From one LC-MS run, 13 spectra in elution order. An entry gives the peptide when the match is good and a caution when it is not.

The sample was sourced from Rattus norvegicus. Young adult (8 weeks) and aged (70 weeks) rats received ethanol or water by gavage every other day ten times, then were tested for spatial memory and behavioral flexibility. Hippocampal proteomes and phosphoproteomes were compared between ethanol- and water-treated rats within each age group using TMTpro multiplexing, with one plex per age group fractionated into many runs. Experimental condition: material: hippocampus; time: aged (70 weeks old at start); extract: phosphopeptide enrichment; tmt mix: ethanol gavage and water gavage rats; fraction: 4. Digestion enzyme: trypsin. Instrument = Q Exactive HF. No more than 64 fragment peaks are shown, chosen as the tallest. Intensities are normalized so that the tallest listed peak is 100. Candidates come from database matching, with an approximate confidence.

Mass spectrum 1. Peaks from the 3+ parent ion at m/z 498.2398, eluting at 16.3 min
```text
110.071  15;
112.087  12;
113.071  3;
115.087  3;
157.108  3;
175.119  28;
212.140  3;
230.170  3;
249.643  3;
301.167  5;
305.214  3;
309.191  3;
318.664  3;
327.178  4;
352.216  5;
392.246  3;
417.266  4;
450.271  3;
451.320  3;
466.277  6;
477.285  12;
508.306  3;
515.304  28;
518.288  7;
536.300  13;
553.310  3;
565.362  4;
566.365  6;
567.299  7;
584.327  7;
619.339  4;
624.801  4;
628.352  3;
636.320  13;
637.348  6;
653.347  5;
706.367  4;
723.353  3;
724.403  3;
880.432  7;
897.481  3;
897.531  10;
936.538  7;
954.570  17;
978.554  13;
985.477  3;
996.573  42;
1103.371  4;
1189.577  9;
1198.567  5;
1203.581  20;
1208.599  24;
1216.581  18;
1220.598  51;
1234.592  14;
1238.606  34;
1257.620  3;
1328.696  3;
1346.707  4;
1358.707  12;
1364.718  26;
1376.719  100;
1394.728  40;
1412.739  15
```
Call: (tmtpro)-SGSTSSS(ph)PSRR (strong, 90%)
Mass error: -1.9 ppm; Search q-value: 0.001
Fragment ions:
175.119 → y1+
515.304 → y4+
392.246 → b1+
536.300 → b3+
637.348 → b4+
157.108 → y1-H2O+
249.643 → y4-NH3++
584.327 → y5-H3PO4+
518.288 → b3-H2O+
619.339 → b4-H2O+
706.367 → b5-H2O+
880.432 → b7-H3PO4+
508.306 → a3+
112.087 → imm. R-NH3
305.214 → intact tag

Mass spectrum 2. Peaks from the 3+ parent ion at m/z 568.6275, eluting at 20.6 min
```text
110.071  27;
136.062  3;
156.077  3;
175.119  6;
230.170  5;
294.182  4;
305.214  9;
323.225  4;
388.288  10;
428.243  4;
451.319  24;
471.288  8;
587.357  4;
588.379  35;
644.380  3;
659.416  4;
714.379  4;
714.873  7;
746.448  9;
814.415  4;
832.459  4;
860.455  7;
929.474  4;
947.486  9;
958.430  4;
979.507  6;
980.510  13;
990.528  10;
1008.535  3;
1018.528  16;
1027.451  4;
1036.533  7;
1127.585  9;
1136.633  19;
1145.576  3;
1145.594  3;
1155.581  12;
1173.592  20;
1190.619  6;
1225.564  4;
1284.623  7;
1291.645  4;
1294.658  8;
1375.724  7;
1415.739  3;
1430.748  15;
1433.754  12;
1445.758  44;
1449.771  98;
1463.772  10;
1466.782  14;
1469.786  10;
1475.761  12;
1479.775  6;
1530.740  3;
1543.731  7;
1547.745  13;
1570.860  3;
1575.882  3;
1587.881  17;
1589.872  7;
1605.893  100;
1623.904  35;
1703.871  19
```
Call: (tmtpro)-RGS(ph)GSESAHK(tmtpro) (strong, 95%)
Mass error: -2.5 ppm
Fragment ions:
451.319 → y1+
588.379 → y2+
659.416 → y3+
746.448 → y4+
958.430 → b6+
1145.594 → y9-H3PO4+
1225.564 → y9-H2O+
587.357 → b3-H3PO4+
294.182 → b3-H3PO4++
644.380 → b4-H3PO4+
860.455 → b6-H3PO4+
947.486 → b7-H3PO4+
1027.451 → b7-H2O+
1018.528 → b8-H3PO4+
1155.581 → b9-H3PO4+
1703.871 → p+
110.071 → imm. H
305.214 → intact tag

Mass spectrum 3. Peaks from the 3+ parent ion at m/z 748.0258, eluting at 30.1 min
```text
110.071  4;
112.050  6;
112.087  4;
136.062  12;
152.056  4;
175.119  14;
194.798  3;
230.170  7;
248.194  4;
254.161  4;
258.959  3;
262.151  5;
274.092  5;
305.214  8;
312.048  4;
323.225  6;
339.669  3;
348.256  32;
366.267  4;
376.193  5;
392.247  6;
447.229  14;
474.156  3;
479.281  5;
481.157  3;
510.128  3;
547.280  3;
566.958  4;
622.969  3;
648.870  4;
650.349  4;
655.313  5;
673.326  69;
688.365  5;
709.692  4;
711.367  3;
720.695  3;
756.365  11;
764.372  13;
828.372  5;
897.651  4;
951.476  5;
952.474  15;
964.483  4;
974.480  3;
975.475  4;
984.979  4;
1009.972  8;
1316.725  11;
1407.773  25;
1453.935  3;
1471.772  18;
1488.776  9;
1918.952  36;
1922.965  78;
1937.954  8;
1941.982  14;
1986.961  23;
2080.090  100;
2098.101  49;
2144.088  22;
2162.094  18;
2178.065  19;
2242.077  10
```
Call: (tmtpro)-SSSM(ox)DQK(tmtpro)T(ph)PEANSR (very strong, 99%)
Mass error: -1.7 ppm; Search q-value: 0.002
Fragment ions:
175.119 → y1+
262.151 → y2+
376.193 → y3+
447.229 → y4+
673.326 → y6+
392.247 → b1+
479.281 → b2+
828.372 → b5+
655.313 → y6-H2O+
756.365 → y7-H3PO4+
1316.725 → y9-H3PO4+
764.372 → b5-CH4SO+
1471.772 → b8-H3PO4+
2242.077 → p+
112.087 → imm. R-NH3
305.214 → intact tag

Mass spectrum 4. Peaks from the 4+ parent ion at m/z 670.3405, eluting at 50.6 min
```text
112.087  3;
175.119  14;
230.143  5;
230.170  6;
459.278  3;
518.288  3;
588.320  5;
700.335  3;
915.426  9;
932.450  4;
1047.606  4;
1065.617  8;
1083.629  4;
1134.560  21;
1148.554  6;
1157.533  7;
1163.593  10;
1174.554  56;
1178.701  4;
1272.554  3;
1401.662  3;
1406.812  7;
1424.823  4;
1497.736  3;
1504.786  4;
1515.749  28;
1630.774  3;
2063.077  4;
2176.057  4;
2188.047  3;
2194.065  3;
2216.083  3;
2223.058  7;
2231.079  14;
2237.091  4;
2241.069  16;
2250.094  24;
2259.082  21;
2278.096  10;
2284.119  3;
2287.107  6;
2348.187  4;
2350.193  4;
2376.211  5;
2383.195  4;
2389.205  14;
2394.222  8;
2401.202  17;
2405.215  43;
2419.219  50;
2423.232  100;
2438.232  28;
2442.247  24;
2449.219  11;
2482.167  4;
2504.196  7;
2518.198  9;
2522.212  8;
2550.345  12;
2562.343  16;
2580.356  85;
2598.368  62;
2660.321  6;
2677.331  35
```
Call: (tmtpro)-GS(ph)SK(tmtpro)DLLDNQSQEEQRR (weak, 60%) or (tmtpro)-GSS(ph)K(tmtpro)DLLDNQSQEEQRR (very weak, 35%)
The doubt is over which residue is modified.
Fragment ions (top candidate):
175.119 → y1+
459.278 → y3+
230.143 → y3++
588.320 → y4+
932.450 → y7+
1174.554 → y9+
1515.749 → y12+
1630.774 → y13+
2063.077 → y14+
1163.593 → b5+
1504.786 → b8+
700.335 → y5-NH3+
915.426 → y7-NH3+
1157.533 → y9-NH3+
1272.554 → y10-NH3+
1497.736 → y12-H2O+
518.288 → b3-H3PO4+
1065.617 → b5-H3PO4+
1178.701 → b6-H3PO4+
1406.812 → b8-H3PO4+
112.087 → imm. R-NH3

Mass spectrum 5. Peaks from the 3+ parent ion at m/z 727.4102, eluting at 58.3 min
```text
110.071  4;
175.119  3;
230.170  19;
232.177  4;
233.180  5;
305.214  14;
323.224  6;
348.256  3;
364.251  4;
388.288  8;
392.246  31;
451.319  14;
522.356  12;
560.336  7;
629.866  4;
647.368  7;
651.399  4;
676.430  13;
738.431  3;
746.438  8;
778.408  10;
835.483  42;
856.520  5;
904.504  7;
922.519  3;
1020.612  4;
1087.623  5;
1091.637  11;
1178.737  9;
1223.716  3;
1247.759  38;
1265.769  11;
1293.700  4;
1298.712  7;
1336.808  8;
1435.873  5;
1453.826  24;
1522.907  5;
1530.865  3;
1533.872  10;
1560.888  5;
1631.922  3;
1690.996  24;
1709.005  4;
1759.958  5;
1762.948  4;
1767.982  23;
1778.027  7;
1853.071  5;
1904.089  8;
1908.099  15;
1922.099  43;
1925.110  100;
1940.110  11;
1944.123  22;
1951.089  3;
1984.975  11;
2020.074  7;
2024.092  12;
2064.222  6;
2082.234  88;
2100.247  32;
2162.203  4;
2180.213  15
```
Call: (tmtpro)-SPASVK(tmtpro)S(ph)PSEAK(tmtpro) (very strong, 99%)
Mass error: +0.7 ppm; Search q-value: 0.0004
Fragment ions:
451.319 → y1+
522.356 → y2+
651.399 → y3+
738.431 → y4+
835.483 → y5+
392.246 → b1+
560.336 → b3+
647.368 → b4+
746.438 → b5+
1178.737 → b6+
904.504 → y6-H3PO4+
1336.808 → y7-H3PO4+
1435.873 → y8-H3PO4+
1522.907 → y9-H3PO4+
1690.996 → y11-H3PO4+
1247.759 → b7-H3PO4+
1560.888 → b10-H3PO4+
1631.922 → b11-H3PO4+
364.251 → a1+
2180.213 → p+
305.214 → intact tag

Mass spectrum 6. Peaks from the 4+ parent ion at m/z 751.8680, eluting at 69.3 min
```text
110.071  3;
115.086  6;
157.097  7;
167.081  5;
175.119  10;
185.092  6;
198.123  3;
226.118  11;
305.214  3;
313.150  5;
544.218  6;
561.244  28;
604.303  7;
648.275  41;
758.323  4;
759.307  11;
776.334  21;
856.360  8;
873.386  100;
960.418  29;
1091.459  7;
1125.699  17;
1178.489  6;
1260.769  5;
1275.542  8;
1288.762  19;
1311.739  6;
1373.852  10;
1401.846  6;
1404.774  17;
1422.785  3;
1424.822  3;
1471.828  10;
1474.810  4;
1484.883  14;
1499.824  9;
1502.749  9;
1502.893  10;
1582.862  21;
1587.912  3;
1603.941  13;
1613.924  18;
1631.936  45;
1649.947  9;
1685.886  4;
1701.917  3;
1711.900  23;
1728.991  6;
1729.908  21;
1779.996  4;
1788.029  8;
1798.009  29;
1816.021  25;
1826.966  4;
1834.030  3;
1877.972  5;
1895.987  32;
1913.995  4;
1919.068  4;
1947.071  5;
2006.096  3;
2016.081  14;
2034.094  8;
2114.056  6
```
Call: (tmtpro)-K(tmtpro)RYS(ph)YLTEPSMSPQSPC(cam)ER (very strong, 99%)
Mass error: -1.7 ppm; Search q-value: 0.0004
Fragment ions:
175.119 → y1+
561.244 → y4+
648.275 → y5+
776.334 → y6+
873.386 → y7+
960.418 → y8+
1091.459 → y9+
1178.489 → y10+
1275.542 → y11+
1499.824 → b6+
1729.908 → b8+
1826.966 → b9+
1913.995 → b10+
544.218 → y4-NH3+
758.323 → y6-H2O+
759.307 → y6-NH3+
856.360 → y7-NH3+
1125.699 → b4-H3PO4+
1288.762 → b5-H3PO4+
1401.846 → b6-H3PO4+
1502.893 → b7-H3PO4+
1582.862 → b7-H2O+
1631.936 → b8-H3PO4+
1711.900 → b8-H2O+
1728.991 → b9-H3PO4+
1816.021 → b10-H3PO4+
1895.987 → b10-H2O+
1947.071 → b11-H3PO4+
2034.094 → b12-H3PO4+
2114.056 → b12-H2O+
1471.828 → a6+
1701.917 → a8+
157.097 → int. PS-CO
167.081 → int. PS-H2O
185.092 → int. PS
198.123 → int. PQ-CO
226.118 → int. PQ
313.150 → int. SPQ
305.214 → intact tag

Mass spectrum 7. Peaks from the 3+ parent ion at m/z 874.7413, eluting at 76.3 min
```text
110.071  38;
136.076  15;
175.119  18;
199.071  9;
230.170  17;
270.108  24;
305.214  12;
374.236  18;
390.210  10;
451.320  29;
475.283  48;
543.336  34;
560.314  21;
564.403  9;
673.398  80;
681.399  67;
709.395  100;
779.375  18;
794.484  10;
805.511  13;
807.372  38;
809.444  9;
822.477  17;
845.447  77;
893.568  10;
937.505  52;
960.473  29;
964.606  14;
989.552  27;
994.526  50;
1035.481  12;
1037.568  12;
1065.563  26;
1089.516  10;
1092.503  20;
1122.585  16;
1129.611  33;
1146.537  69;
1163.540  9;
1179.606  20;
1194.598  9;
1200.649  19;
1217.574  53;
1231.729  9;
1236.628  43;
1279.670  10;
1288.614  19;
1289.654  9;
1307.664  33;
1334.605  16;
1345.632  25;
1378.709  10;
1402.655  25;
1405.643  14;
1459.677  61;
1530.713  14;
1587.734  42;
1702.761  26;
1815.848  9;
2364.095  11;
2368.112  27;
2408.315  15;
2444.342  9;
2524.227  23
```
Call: (tmtpro)-S(ph)TPHLDGAGGGAAGEDGDLGLGSAR (moderate, 65%) or (tmtpro)-ST(ph)PHLDGAGGGAAGEDGDLGLGSAR (very weak, 35%)
The doubt is over which residue is modified.
Fragment ions (top candidate):
175.119 → y1+
390.210 → y4+
560.314 → y6+
673.398 → y7+
845.447 → y9+
960.473 → y10+
1089.516 → y11+
1146.537 → y12+
1217.574 → y13+
1288.614 → y14+
1345.632 → y15+
1402.655 → y16+
1459.677 → y17+
1530.713 → y18+
1587.734 → y19+
1702.761 → y20+
1815.848 → y21+
807.372 → b4+
1035.481 → b6+
1092.503 → b7+
1163.540 → b8+
1334.605 → b11+
1405.643 → b12+
475.283 → b2-H3PO4+
709.395 → b4-H3PO4+
822.477 → b5-H3PO4+
937.505 → b6-H3PO4+
994.526 → b7-H3PO4+
1065.563 → b8-H3PO4+
1122.585 → b9-H3PO4+
1179.606 → b10-H3PO4+
1236.628 → b11-H3PO4+
1307.664 → b12-H3PO4+
1378.709 → b13-H3PO4+
779.375 → a4+
110.071 → imm. H
305.214 → intact tag

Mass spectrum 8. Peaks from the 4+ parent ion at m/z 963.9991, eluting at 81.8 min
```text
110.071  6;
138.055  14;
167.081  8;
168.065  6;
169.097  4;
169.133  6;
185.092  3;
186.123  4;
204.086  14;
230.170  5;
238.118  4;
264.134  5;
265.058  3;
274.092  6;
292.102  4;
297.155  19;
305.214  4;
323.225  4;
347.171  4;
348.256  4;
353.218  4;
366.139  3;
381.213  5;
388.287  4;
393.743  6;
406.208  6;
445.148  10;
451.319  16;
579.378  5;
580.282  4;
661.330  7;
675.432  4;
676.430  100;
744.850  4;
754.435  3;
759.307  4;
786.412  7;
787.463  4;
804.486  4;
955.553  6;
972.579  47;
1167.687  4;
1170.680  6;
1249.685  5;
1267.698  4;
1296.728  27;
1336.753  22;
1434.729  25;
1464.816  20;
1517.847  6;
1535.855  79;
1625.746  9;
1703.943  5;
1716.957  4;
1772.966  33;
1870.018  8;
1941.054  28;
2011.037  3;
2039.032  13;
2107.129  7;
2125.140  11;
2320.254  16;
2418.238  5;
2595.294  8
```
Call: (tmtpro)-TAEEK(tmtpro)EPAAPAS(ph)PAPSPVPS(ph)PTPAQPQK(tmtpro) (strong, 95%)
Mass error: +2.7 ppm; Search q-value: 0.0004
Fragment ions:
451.319 → y1+
579.378 → y2+
676.430 → y3+
804.486 → y4+
972.579 → y6+
1170.680 → y8+
1434.729 → y10+
1167.687 → b5+
1296.728 → b6+
1464.816 → b8+
1535.855 → b9+
1703.943 → b11+
2039.032 → b14+
787.463 → y4-NH3+
955.553 → y6-NH3+
1336.753 → y10-H3PO4+
1716.957 → y14-H3PO4+
1517.847 → b9-H2O+
1772.966 → b12-H3PO4+
1870.018 → b13-H3PO4+
1941.054 → b14-H3PO4+
2125.140 → b16-H3PO4+
2011.037 → a14+
167.081 → int. PS-H2O
169.097 → int. PA
185.092 → int. PS
265.058 → int. S(ph)P
297.155 → int. PAQ
381.213 → int. PSPV
305.214 → intact tag

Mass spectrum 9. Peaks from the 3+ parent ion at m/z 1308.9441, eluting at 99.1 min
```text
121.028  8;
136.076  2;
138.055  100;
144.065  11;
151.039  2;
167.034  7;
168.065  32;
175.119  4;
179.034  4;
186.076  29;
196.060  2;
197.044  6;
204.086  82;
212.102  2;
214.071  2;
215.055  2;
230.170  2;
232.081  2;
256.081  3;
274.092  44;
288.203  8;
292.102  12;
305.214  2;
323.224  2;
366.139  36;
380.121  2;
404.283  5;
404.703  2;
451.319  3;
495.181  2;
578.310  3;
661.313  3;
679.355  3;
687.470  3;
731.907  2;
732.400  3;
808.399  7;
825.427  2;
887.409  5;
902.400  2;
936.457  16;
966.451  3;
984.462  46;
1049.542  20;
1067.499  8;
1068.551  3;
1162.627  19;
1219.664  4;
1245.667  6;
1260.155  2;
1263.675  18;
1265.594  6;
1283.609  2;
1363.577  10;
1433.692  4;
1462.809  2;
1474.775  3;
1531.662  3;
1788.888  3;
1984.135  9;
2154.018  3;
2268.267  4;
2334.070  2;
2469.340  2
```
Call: (tmtpro)-GSETEQLLTPNPGYGTQAGTSPAPTT(ph)PPEEEDLR (strong, 90%)
Mass error: -4.3 ppm
Fragment ions:
175.119 → y1+
288.203 → y2+
661.313 → y5+
887.409 → y7+
984.462 → y8+
1363.577 → y11+
1531.662 → y13+
578.310 → b3+
679.355 → b4+
808.399 → b5+
936.457 → b6+
1049.542 → b7+
1162.627 → b8+
1263.675 → b9+
1474.775 → b11+
966.451 → y8-H2O+
1067.499 → y9-H3PO4+
1265.594 → y11-H3PO4+
1433.692 → y13-H3PO4+
1245.667 → b9-H2O+
380.121 → int. PTT(ph)
136.076 → imm. Y
305.214 → intact tag

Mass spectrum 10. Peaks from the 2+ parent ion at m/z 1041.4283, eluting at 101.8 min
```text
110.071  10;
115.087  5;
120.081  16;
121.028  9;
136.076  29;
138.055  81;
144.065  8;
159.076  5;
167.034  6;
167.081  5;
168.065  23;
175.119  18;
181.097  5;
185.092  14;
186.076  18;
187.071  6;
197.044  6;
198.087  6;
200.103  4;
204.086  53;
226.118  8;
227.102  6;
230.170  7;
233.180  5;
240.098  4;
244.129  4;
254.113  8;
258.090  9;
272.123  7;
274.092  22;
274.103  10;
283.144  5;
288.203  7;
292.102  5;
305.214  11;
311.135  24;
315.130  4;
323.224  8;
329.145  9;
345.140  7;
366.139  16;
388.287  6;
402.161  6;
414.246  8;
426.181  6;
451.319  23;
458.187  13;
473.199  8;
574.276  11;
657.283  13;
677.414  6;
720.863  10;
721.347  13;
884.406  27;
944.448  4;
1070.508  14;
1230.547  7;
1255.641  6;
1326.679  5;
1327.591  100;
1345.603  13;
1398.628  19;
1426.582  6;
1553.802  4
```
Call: (ac)-AASGEQAPC(cam)SVYFC(cam)GS(ph)IR (very strong, 99%)
Mass error: +1.8 ppm; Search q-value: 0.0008
Fragment ions:
175.119 → y1+
288.203 → y2+
185.092 → b2+
272.123 → b3+
329.145 → b4+
458.187 → b5+
657.283 → b7+
414.246 → y4-H3PO4+
574.276 → y5-H3PO4+
721.347 → y6-H3PO4+
884.406 → y7-H3PO4+
1070.508 → y9-H3PO4+
1230.547 → y10-H3PO4+
1327.591 → y11-H3PO4+
1398.628 → y12-H3PO4+
167.081 → b2-H2O+
254.113 → b3-H2O+
311.135 → b4-H2O+
244.129 → a3+
159.076 → int. AS
187.071 → int. GE
200.103 → int. QA
258.090 → int. PC(cam)
274.103 → int. SGE
315.130 → int. GEQ
345.140 → int. ASGE
402.161 → int. SGEQ
120.081 → imm. F
136.076 → imm. Y

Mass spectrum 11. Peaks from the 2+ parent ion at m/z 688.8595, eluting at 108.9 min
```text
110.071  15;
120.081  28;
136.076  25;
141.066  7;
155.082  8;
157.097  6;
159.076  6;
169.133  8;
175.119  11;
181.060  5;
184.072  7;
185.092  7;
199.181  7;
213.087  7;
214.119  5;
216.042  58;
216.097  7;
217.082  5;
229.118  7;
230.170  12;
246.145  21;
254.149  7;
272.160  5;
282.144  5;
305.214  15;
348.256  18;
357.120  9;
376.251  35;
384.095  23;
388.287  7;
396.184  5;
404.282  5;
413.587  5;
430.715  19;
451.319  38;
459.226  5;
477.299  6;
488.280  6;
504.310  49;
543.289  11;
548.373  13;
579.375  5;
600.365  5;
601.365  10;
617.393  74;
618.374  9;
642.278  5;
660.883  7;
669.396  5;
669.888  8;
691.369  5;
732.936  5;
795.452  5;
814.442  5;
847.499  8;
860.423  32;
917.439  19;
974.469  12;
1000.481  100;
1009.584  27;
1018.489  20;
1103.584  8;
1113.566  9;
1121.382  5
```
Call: (tmtpro)-AQLY(ph)GTLLN (very strong, 99%)
Mass error: -2.1 ppm; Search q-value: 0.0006
Fragment ions:
246.145 → y2+
376.251 → b1+
504.310 → b2+
617.393 → b3+
860.423 → b4+
917.439 → b5+
1018.489 → b6+
229.118 → y2-NH3+
600.365 → b3-NH3+
1000.481 → b6-H2O+
1113.566 → b7-H2O+
348.256 → a1+
141.066 → int. GT-H2O
159.076 → int. GT
254.149 → int. GTL-H2O
272.160 → int. GTL
357.120 → int. LY(ph)
136.076 → imm. Y
216.042 → imm. Y(ph)
305.214 → intact tag

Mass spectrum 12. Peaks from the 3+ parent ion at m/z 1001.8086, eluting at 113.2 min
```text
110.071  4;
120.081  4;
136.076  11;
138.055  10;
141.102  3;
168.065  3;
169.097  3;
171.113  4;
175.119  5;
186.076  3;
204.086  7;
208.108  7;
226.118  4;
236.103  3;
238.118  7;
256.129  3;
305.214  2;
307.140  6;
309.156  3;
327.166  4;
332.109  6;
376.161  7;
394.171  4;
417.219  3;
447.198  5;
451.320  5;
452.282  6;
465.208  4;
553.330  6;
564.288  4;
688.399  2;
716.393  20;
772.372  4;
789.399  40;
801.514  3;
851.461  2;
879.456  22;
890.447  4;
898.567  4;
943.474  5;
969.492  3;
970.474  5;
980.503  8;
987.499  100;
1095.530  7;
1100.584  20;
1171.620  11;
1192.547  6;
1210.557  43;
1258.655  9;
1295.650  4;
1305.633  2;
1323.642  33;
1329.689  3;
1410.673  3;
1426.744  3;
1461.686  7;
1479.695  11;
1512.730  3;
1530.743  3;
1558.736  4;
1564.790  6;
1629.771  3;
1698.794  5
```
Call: (tmtpro)-FTYYTDDLSS(ph)PASALPTPQFNQR (very strong, 98%)
Mass error: +0.5 ppm; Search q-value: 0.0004
Fragment ions:
175.119 → y1+
417.219 → y3+
564.288 → y4+
789.399 → y6+
890.447 → y7+
987.499 → y8+
1100.584 → y9+
1171.620 → y10+
1258.655 → y11+
1329.689 → y12+
1426.744 → y13+
452.282 → b1+
553.330 → b2+
716.393 → b3+
879.456 → b4+
980.503 → b5+
1095.530 → b6+
1210.557 → b7+
1323.642 → b8+
1410.673 → b9+
772.372 → y6-NH3+
969.492 → y8-H2O+
970.474 → y8-NH3+
1192.547 → b7-H2O+
1305.633 → b8-H2O+
1479.695 → b10-H3PO4+
688.399 → a3+
851.461 → a4+
1295.650 → a8+
141.102 → int. PA-CO
169.097 → int. PA
226.118 → int. PQ
238.118 → int. PAS-H2O
256.129 → int. PAS
309.156 → int. TPQ-H2O
327.166 → int. TPQ
332.109 → int. TDD
120.081 → imm. F
136.076 → imm. Y
305.214 → intact tag

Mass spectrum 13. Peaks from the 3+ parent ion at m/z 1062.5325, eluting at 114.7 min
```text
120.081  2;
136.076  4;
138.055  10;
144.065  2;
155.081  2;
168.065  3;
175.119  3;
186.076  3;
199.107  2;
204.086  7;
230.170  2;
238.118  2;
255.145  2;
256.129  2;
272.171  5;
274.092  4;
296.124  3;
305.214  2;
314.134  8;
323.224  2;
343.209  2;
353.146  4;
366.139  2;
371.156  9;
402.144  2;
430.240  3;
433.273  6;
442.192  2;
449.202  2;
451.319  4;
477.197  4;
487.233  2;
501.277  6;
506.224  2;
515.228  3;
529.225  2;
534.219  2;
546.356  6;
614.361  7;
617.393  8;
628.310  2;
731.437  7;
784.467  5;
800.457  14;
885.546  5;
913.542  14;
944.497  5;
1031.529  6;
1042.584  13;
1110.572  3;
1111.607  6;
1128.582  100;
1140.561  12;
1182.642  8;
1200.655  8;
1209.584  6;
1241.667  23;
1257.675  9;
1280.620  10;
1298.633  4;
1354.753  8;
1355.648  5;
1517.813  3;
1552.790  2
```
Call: (tmtpro)-QLANS(ph)LESAGPTDYLLPSC(cam)GIIASAPR (very strong, 99%)
Mass error: -1.4 ppm; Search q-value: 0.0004
Fragment ions:
175.119 → y1+
272.171 → y2+
343.209 → y3+
430.240 → y4+
501.277 → y5+
614.361 → y6+
784.467 → y8+
944.497 → y9+
1031.529 → y10+
1128.582 → y11+
1241.667 → y12+
1354.753 → y13+
1517.813 → y14+
433.273 → b1+
546.356 → b2+
617.393 → b3+
731.437 → b4+
1140.561 → b7+
1298.633 → b9+
1355.648 → b10+
255.145 → y2-NH3+
1110.572 → y11-H2O+
800.457 → b5-H3PO4+
913.542 → b6-H3PO4+
1042.584 → b7-H3PO4+
1209.584 → b8-H2O+
1200.655 → b9-H3PO4+
1280.620 → b9-H2O+
1257.675 → b10-H3PO4+
155.081 → int. GP
199.107 → int. PT
238.118 → int. GPT-H2O
256.129 → int. GPT
296.124 → int. PTD-H2O
314.134 → int. PTD
371.156 → int. GPTD
402.144 → int. PSC(cam)G
477.197 → int. PTDY
515.228 → int. PSC(cam)GI
628.310 → int. PSC(cam)GII
136.076 → imm. Y
305.214 → intact tag